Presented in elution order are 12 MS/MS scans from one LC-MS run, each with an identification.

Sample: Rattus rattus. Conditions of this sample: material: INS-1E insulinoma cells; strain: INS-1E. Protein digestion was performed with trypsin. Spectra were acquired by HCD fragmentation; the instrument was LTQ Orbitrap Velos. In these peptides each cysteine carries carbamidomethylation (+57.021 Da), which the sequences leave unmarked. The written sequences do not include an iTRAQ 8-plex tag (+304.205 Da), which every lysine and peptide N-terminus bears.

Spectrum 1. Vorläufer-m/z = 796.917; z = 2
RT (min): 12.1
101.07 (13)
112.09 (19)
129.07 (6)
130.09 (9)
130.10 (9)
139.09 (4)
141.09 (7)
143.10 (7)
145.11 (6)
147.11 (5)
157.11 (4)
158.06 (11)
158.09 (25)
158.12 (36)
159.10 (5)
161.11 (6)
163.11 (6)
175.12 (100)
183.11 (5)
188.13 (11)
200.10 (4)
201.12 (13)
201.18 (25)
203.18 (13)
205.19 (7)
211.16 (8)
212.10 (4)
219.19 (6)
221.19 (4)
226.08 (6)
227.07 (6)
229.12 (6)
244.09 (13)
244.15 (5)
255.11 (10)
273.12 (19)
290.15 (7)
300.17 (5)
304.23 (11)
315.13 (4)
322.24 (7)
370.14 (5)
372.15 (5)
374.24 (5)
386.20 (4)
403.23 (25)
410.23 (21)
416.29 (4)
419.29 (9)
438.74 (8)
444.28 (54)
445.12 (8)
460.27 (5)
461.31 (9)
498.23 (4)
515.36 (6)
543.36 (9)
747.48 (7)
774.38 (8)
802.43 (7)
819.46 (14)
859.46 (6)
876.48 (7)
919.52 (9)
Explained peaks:
y1+ +R: 175.12
y2+ +D: 290.15
y3+ +L: 403.23
y7+: 774.38
b1+ +R: 461.31
b5+: 819.46
b6+ +G: 876.48
b6++: 438.74
y1-H2O+: 157.11
y1-NH3+: 158.09
y2-NH3+: 273.12
y3-NH3+: 386.20
b2-NH3+: 543.36
b5-NH3+: 802.43
b6-NH3+: 859.46
internal DGA: 244.09
internal AQD: 315.13
internal DGAQ: 372.15
imm. Q: 101.07
imm. R-NH3: 112.09
Top candidate: RVSGDGAQDLDR
Probability: 99%
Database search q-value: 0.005; Precursor neutral mass: 1591.819 Da; Order not fixed by the main ion series: V2-D5, A7-D9

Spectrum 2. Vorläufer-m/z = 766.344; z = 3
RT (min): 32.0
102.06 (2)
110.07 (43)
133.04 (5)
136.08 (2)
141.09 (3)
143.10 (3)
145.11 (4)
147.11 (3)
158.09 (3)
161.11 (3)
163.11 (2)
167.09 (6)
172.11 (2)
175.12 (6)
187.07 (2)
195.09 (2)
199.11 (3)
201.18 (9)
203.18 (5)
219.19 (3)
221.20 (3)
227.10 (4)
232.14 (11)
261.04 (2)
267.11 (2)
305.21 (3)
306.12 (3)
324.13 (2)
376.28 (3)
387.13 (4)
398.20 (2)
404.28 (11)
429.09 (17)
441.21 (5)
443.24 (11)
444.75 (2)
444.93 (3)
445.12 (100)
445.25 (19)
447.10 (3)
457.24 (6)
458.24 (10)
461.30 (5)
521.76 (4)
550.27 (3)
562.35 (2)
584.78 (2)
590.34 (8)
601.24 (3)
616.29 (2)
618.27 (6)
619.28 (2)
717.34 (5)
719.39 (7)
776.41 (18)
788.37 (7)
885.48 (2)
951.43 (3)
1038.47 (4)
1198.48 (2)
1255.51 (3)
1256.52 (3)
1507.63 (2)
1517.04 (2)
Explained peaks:
y1+ +R: 175.12
y2+ +G: 232.14
y4+ +PE: 458.24
y5+ +C: 618.27
y6+ +V: 717.34
y7+ +A: 788.37
y8+ +Y: 951.43
y9+ +S: 1038.47
y10+ +C: 1198.48
y11+ +G: 1255.51
b1+ +V: 404.28
b2+ +G: 461.30
b3+ +E: 590.34
b4+ +E: 719.39
b5+ +G: 776.41
b6++ +H: 457.24
b7++ +E: 521.76
b8++ +G: 550.27
y1-NH3+: 158.09
y4-NH3+: 441.21
y5-NH3+: 601.24
a1+: 376.28
a3+: 562.35
internal GH-CO: 167.09
internal GE: 187.07
internal GH: 195.09
internal PE-CO: 199.11
internal PE: 227.10
internal HE: 267.11
internal EGH-H2O: 306.12
internal EGH: 324.13
internal CPE: 387.13
imm. E: 102.06
imm. H: 110.07
imm. C(cam): 133.04
imm. Y: 136.08
cleaved tag: 305.21
y5+ M+1: 619.28
y11+ M+1: 1256.52
Top candidate: VGEEGHEGCSYAVCPEGR
Probability: 99%
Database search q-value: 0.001; Precursor neutral mass: 2296.010 Da; Order not fixed by the main ion series: P15-E16

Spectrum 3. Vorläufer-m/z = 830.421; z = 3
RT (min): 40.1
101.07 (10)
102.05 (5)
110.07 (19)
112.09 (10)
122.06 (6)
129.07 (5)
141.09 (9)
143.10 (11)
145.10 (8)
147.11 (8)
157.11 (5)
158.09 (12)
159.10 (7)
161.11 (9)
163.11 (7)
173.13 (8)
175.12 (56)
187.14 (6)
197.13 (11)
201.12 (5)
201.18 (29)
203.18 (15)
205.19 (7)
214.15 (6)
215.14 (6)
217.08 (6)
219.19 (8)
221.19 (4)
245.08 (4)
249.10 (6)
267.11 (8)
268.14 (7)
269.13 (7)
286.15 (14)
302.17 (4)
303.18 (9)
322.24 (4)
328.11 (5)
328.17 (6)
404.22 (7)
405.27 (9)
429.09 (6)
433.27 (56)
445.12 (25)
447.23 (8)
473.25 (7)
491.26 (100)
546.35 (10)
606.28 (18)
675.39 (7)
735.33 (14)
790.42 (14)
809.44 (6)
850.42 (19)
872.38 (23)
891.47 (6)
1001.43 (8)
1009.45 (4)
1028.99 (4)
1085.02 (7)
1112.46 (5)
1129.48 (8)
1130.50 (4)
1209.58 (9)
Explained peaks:
y1+ +R: 175.12
y2+ +Q: 303.18
y3+ +T: 404.22
y4+ +S: 491.26
y5+ +D: 606.28
y6+ +E: 735.33
y7+ +H: 872.38
y8+ +E: 1001.43
y9+ +Q: 1129.48
y14++: 850.42
y17++ +LED: 1028.99
b1+ +Q: 433.27
b2+ +L: 546.35
b3+ +E: 675.39
b4+ +D: 790.42
b5+ +T: 891.47
b11++: 809.44
y1-H2O+: 157.11
y1-NH3+: 158.09
y2-NH3+: 286.15
y4-H2O+: 473.25
y9-NH3+: 1112.46
a1+: 405.27
internal TV-CO: 173.13
internal TL-CO: 187.14
internal TL-H2O: 197.13
internal TV: 201.12
internal TL: 215.14
internal DT: 217.08
internal ED: 245.08
internal EH-H2O: 249.10
internal EH: 267.11
internal TVT: 302.17
imm. Q: 101.07
imm. E: 102.05
imm. H: 110.07
imm. R-NH3: 112.09
y9+ M+1: 1130.50
Top candidate: QLEDTVTLRQEHEDSTQR
Probability: 99%
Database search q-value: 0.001; Precursor neutral mass: 2488.241 Da; Order not fixed by the main ion series: V6-R9

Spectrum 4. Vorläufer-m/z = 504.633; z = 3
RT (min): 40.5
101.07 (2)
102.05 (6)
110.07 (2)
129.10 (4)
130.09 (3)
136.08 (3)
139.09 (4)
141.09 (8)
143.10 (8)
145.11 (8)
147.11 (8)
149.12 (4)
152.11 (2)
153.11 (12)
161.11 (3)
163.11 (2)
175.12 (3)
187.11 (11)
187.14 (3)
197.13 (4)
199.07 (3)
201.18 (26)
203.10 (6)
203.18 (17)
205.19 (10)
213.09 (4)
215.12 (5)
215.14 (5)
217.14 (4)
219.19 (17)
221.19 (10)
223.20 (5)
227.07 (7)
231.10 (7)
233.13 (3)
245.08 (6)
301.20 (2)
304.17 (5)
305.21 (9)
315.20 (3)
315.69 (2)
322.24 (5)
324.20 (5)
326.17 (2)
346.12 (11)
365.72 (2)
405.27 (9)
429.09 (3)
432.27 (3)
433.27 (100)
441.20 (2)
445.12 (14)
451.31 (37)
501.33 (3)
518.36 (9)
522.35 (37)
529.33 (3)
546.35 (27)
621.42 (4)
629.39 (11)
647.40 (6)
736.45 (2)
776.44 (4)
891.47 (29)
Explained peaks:
y1+ +K: 451.31
y2+ +A: 522.35
y3+ +V: 621.42
y4+ +D: 736.45
b1+ +Q: 433.27
b2+ +L: 546.35
b3+ +T: 647.40
b4+ +E: 776.44
b5+ +D: 891.47
b2-NH3+: 529.33
b3-H2O+: 629.39
a1+: 405.27
a2+: 518.36
internal LT-CO: 187.14
internal LT-H2O: 197.13
internal TE-CO: 203.10
internal TE-H2O: 213.09
internal LT: 215.14
internal ED-H2O: 227.07
internal TE: 231.10
internal ED: 245.08
internal TED: 346.12
imm. Q: 101.07
imm. E: 102.05
cleaved tag: 305.21
Top candidate: QLTEDVAK
Probability: 99%
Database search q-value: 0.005; Precursor neutral mass: 1510.877 Da; Order not fixed by the main ion series: none

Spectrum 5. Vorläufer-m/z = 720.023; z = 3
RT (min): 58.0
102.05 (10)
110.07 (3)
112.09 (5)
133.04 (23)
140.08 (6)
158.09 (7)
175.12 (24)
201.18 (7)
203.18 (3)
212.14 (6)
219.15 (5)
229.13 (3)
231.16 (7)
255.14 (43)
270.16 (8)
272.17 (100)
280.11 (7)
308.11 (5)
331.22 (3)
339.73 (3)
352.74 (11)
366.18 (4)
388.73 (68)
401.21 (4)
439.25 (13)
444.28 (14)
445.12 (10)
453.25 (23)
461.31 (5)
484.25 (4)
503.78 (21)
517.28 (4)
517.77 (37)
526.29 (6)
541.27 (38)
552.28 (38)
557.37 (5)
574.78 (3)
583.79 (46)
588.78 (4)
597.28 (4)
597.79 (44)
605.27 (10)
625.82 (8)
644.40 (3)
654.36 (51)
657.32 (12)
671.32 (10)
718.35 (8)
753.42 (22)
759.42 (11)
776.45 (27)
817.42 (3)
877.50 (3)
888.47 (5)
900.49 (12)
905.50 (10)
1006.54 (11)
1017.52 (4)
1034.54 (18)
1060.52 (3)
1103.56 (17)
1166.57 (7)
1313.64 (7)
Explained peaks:
y1+ +R: 175.12
y2+ +P: 272.17
y3+ +E: 401.21
y5+ +GM[+15.9949]: 605.27
y6+ +L: 718.35
y7+ +V: 817.42
b1+ +R: 461.31
b1++: 231.16
b3++ +IS: 331.22
b4+ +D: 776.45
b4++: 388.73
b5+ +E: 905.50
b5++: 453.25
b6+ +E: 1034.54
b6++: 517.77
b7++ +C: 597.79
b8++ +F: 671.32
y1-NH3+: 158.09
y2-NH3+: 255.14
y4-CH4SO+: 484.25
y5-CH4SO+: 541.27
y6-CH4SO+: 654.36
y7-CH4SO+: 753.42
y8-CH4SO+: 900.49
y9-CH4SO+: 1060.52
b2-NH3+: 557.37
b3-NH3+: 644.40
b4-NH3+: 759.42
b5-NH3+: 888.47
b6-NH3+: 1017.52
b7-H2O++: 588.78
a5+: 877.50
a6+: 1006.54
internal CF-CO: 280.11
internal CF: 308.11
imm. E: 102.05
imm. R-NH3: 112.09
imm. C(cam): 133.04
Top candidate: RISDEECFVLGM[+15.9949]EPR
Probability: 99%
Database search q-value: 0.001; Precursor neutral mass: 2157.047 Da; Order not fixed by the main ion series: I2-S3, G11-M12

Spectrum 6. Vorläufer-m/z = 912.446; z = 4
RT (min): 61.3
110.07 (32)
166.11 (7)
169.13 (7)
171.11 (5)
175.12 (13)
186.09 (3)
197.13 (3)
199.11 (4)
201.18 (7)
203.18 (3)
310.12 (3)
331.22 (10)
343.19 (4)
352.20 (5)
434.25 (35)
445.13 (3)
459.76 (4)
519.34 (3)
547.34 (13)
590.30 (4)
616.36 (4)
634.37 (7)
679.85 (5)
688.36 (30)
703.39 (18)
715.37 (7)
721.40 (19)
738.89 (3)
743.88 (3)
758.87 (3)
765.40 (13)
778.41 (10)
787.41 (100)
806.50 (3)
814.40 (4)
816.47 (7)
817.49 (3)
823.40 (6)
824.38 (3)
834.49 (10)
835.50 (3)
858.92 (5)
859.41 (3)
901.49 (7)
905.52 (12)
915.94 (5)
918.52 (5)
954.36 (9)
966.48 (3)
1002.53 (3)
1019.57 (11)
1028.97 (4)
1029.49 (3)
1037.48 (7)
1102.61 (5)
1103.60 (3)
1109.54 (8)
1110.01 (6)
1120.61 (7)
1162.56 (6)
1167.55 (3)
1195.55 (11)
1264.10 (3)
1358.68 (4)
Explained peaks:
y1+ +R: 175.12
y2+ +R: 331.22
y2++: 166.11
y7+: 918.52
y7++: 459.76
y9++ +CT: 590.30
y11++ +PV: 688.36
y12++ +T: 738.89
y13++ +P: 787.41
y19++: 1109.54
y21++ +GD: 1195.55
y22++ +H: 1264.10
b1+ +E: 434.25
b2+ +I: 547.34
b3+ +S: 634.37
b4+ +S: 721.40
b5+ +I: 834.49
b6+ +A: 905.52
b7+ +N: 1019.57
b8+ +T: 1120.61
b11++ +HGD: 715.37
b12++ +S: 758.87
b13++ +E: 823.40
b14++ +A: 858.92
b15++ +N: 915.94
b17++ +QD: 1037.48
y5-NH3++: 352.20
y7-NH3+: 901.49
y9-NH3+: 1162.56
y11-NH3+: 1358.68
y11-NH3++: 679.85
y13-H2O++: 778.41
b3-H2O+: 616.36
b4-H2O+: 703.39
b5-H2O+: 816.47
b7-NH3+: 1002.53
b8-H2O+: 1102.61
b8-NH3+: 1103.60
b13-H2O++: 814.40
b17-NH3++: 1028.97
a2+: 519.34
a5+: 806.50
internal PV-CO: 169.13
internal PT-CO: 171.11
internal AN: 186.09
internal PV: 197.13
internal PT: 199.11
internal HGD: 310.12
imm. H: 110.07
b5+ M+1: 835.50
b14++ M+1: 859.41
Top candidate: EISSIANTHGDSEANQDPTPVCTPTFLERR
Probability: 99%
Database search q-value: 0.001; Precursor neutral mass: 3645.755 Da; Order not fixed by the main ion series: G10-D11, Q16-D17, P20-V21, C22-T23, P24-E28

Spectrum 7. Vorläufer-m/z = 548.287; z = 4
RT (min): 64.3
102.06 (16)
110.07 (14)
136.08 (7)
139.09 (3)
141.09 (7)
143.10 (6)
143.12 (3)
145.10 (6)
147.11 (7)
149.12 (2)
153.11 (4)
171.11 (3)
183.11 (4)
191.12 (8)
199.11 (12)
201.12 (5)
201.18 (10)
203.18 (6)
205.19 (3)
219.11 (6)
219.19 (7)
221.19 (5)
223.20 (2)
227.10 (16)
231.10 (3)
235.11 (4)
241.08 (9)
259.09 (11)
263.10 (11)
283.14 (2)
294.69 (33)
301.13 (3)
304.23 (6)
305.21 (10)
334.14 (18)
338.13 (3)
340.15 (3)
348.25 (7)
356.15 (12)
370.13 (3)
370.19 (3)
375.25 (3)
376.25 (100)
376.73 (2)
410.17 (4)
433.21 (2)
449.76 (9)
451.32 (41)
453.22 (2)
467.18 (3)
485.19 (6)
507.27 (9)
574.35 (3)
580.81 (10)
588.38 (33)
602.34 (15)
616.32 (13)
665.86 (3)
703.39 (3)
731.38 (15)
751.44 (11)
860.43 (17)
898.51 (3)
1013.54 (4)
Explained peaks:
y1+ +K: 451.32
y2+ +H: 588.38
y2++: 294.69
y3+ +Y: 751.44
y4+ +F: 898.51
y4++: 449.76
y5+ +D: 1013.54
y5++: 507.27
y6++ +F: 580.81
y7++ +A: 616.32
y8++ +V: 665.86
b1+ +A: 376.25
b3+ +PE: 602.34
b4+ +E: 731.38
b5+ +E: 860.43
a1+: 348.25
a3+: 574.35
a4+: 703.39
internal VA-CO: 143.12
internal VA: 171.11
internal AF-CO: 191.12
internal PE-CO: 199.11
internal AF: 219.11
internal PE: 227.10
internal EE-CO: 231.10
internal FD-CO: 235.11
internal EE-H2O: 241.08
internal EE: 259.09
internal FD: 263.10
internal YH: 301.13
internal AFD: 334.14
internal PEE-H2O: 338.13
internal PEE: 356.15
internal FDF: 410.17
internal VAFD: 433.21
internal PEEE: 485.19
imm. E: 102.06
imm. H: 110.07
imm. Y: 136.08
cleaved tag: 305.21
Top candidate: APEEEVAFDFYHK
Probability: 99%
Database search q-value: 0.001; Precursor neutral mass: 2189.119 Da; Order not fixed by the main ion series: P2-E3

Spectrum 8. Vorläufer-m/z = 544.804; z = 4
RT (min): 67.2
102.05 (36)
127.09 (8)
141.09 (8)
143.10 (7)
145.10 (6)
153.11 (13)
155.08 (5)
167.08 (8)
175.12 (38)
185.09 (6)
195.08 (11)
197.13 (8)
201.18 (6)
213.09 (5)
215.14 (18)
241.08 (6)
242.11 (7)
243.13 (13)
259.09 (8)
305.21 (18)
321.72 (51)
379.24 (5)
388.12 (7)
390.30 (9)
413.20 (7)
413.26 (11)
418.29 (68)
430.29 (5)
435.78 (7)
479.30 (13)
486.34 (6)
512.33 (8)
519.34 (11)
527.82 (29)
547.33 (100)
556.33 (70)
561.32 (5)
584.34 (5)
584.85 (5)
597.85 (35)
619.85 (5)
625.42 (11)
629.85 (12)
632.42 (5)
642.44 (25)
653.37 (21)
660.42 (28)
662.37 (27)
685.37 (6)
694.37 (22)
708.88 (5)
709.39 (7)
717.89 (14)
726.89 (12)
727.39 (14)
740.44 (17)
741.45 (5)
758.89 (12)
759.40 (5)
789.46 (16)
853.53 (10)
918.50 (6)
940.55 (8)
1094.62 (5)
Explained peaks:
y1+ +R: 175.12
y3+ +VR: 430.29
y5+ +LV: 642.44
y5++: 321.72
y6++ +D: 379.24
y7++ +L: 435.78
y8++ +S: 479.30
y9++ +P: 527.82
y10++ +G: 556.33
y11++ +M[+15.9949]: 629.85
y12++ +E: 694.37
y13++ +E: 758.89
b1+ +I: 418.29
b2+ +E: 547.33
b3+ +L: 660.42
b4+ +E: 789.46
b5+ +E: 918.50
y3-NH3+: 413.26
y4-NH3+: 512.33
y5-NH3+: 625.42
y6-NH3+: 740.44
y7-NH3+: 853.53
y8-NH3+: 940.55
y10-NH3+: 1094.62
y11-CH4SO++: 597.85
y12-CH4SO++: 662.37
y12-H2O++: 685.37
y13-CH4SO++: 726.89
a1+: 390.30
a2+: 519.34
a3+: 632.42
internal GP-CO: 127.09
internal GP: 155.08
internal PS-H2O: 167.08
internal PS: 185.09
internal EL-CO: 215.14
internal EE-H2O: 241.08
internal GPS: 242.11
internal EL: 243.13
internal EE: 259.09
internal PSLD: 413.20
imm. E: 102.05
cleaved tag: 305.21
y13-CH4SO++ M+1: 727.39
y6-NH3+ M+1: 741.45
y13++ M+1: 759.40
Top candidate: IELEEM[+15.9949]GPSLDLVVRR
Probability: 99%
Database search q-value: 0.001; Precursor neutral mass: 2175.187 Da; Order not fixed by the main ion series: L12-V13, V14-R15

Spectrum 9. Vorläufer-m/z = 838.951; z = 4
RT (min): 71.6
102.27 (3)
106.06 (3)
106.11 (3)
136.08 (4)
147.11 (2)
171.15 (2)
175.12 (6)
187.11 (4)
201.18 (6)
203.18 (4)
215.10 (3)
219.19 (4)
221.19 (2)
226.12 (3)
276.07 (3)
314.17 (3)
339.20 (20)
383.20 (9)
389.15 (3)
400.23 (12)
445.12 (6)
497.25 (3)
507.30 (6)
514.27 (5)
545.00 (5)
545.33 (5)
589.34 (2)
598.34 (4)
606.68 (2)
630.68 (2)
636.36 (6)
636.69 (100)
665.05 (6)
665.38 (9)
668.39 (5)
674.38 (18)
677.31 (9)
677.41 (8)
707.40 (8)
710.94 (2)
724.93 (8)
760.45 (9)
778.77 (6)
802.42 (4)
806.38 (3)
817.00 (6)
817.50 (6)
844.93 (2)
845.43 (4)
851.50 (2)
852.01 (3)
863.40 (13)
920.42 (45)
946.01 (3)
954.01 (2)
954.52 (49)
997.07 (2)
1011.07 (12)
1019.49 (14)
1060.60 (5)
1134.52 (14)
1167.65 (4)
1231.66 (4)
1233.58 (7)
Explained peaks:
y1+ +R: 175.12
y3+ +PQ: 400.23
y4+ +N: 514.27
y6+ +EY: 806.38
y7+ +G: 863.40
y8+ +G: 920.42
y9+ +V: 1019.49
y10+ +D: 1134.52
y11+ +V: 1233.58
b3++ +TRD: 339.20
b6++ +PEK: 668.39
b7++ +L: 724.93
b8++ +A: 760.45
b8+++: 507.30
b9++ +L: 817.00
b9+++: 545.00
b10+++ +C: 598.34
b11++ +D: 954.52
b11+++: 636.69
b12++ +I: 1011.07
b12+++: 674.38
b13++ +V: 1060.60
b13+++: 707.40
b15++ +VD: 1167.65
b15+++: 778.77
y3-NH3+: 383.20
y4-NH3+: 497.25
b2-NH3+: 545.33
b11-NH3++: 946.01
internal VD-CO: 187.11
internal VD: 215.10
internal PQ: 226.12
internal CD: 276.07
internal VVD: 314.17
internal LCD: 389.15
imm. Y: 136.08
b9++ M+1: 817.50
Top candidate: TRDPEKLALCDIVVDVGGEYNPQR
Probability: 99%
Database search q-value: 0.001; Precursor neutral mass: 3351.775 Da; Order not fixed by the main ion series: T1-D3, P4-K6, E19-Y20, P22-Q23

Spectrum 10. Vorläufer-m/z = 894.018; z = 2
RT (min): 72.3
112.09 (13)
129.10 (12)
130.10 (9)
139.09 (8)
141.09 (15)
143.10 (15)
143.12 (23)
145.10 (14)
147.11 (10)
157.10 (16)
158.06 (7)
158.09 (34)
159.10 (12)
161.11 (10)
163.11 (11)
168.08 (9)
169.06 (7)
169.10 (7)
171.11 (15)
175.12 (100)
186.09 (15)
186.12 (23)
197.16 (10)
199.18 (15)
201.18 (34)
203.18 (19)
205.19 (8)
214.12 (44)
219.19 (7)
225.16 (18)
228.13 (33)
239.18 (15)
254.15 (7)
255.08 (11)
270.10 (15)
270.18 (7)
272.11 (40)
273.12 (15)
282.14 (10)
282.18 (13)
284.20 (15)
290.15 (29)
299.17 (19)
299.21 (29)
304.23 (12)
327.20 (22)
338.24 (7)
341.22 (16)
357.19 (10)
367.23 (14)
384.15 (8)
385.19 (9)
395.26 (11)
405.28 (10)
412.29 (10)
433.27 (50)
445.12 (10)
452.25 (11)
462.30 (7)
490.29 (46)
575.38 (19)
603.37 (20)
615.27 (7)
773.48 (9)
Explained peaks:
y1+ +R: 175.12
y2+ +D: 290.15
b1+ +Q: 433.27
b2+ +G: 490.29
b3+ +L: 603.37
b5+ +IG: 773.48
y1-NH3+: 158.09
y2-NH3+: 273.12
y5-NH3+: 615.27
a1+: 405.28
a2+: 462.30
a3+: 575.38
internal GVG: 214.12
internal IGV: 270.18
internal GLI: 284.20
internal INV: 327.20
internal LIN: 341.22
imm. R-NH3: 112.09
Top candidate: QGLIGVGLINVEDR
Probability: 90%
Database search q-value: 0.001; Precursor neutral mass: 1786.021 Da; Order not fixed by the main ion series: I4-G5, V6-E12

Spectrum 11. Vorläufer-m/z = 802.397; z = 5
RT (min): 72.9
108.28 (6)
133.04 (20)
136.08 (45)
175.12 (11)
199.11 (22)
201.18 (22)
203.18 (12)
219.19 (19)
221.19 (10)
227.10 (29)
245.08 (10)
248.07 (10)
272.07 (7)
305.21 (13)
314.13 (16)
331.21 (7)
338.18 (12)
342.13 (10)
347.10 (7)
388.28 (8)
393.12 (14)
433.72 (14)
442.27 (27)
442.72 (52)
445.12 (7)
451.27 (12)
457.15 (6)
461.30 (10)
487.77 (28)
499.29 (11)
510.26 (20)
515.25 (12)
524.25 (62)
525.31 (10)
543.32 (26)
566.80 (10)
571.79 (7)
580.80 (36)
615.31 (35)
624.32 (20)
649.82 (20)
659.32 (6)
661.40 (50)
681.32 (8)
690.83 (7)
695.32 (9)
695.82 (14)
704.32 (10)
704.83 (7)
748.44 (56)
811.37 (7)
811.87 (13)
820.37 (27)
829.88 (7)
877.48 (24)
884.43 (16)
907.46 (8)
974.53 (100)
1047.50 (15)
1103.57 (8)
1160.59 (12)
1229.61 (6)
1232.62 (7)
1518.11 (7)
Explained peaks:
y1+ +R: 175.12
y2+ +Y: 338.18
y3+ +L: 451.27
y5+ +PL: 661.40
y5++: 331.21
y6+ +S: 748.44
y7+ +E: 877.48
y8+ +P: 974.53
y8++: 487.77
y9+ +E: 1103.57
y10+ +E: 1232.62
b1+ +H: 442.27
b2+ +T: 543.32
b5+ +PED: 884.43
b5++: 442.72
b6+ +Y: 1047.50
b6++: 524.25
b7+ +L: 1160.59
b7++: 580.80
b8++ +S: 624.32
b9++ +C: 704.32
b2-H2O+: 525.31
b5-H2O++: 433.72
b6-H2O++: 515.25
b7-H2O++: 571.79
b8-H2O+: 1229.61
b8-H2O++: 615.31
b9-H2O++: 695.32
b11-H2O++: 820.37
internal TP: 199.11
internal PE: 227.10
internal ED: 245.08
internal SC: 248.07
internal PES: 314.13
internal PED: 342.13
internal CAD: 347.10
imm. C(cam): 133.04
imm. Y: 136.08
cleaved tag: 305.21
b9-H2O++ M+1: 695.82
b9++ M+1: 704.83
Top candidate: HTPEDYLSCYSVLKQCADEEPESPLLYR
Probability: 99%
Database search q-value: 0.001; Precursor neutral mass: 4006.949 Da; Order not fixed by the main ion series: P3-D5, Y10-D18, P24-L25

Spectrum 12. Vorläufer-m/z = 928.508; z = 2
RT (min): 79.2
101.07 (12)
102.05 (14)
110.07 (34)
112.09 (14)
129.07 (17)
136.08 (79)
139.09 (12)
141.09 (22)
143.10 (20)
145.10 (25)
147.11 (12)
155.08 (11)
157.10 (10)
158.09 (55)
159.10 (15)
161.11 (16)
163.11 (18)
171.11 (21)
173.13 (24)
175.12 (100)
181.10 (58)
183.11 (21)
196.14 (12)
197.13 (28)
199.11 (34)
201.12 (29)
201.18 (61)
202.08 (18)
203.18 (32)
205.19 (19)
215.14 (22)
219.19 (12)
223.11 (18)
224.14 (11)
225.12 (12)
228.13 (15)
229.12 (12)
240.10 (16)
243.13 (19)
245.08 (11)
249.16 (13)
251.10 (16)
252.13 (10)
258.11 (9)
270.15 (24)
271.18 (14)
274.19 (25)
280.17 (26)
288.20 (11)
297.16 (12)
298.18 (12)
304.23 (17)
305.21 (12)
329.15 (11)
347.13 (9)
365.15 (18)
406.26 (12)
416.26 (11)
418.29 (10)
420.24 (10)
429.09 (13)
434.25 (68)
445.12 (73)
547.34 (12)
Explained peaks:
y1+ +R: 175.12
y2+ +L: 288.20
y3+ +Q: 416.26
b1+ +E: 434.25
b2+ +L: 547.34
y1-NH3+: 158.09
y2-NH3+: 271.18
a1+: 406.26
internal NSY-H2O: 347.13
internal NSY: 365.15
imm. Q: 101.07
imm. E: 102.05
imm. R-NH3: 112.09
imm. Y: 136.08
cleaved tag: 305.21
Top candidate: ELSSLNSYLEQLR
Probability: 90%
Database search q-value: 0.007; Precursor neutral mass: 1855.001 Da; Order not fixed by the main ion series: S3-E10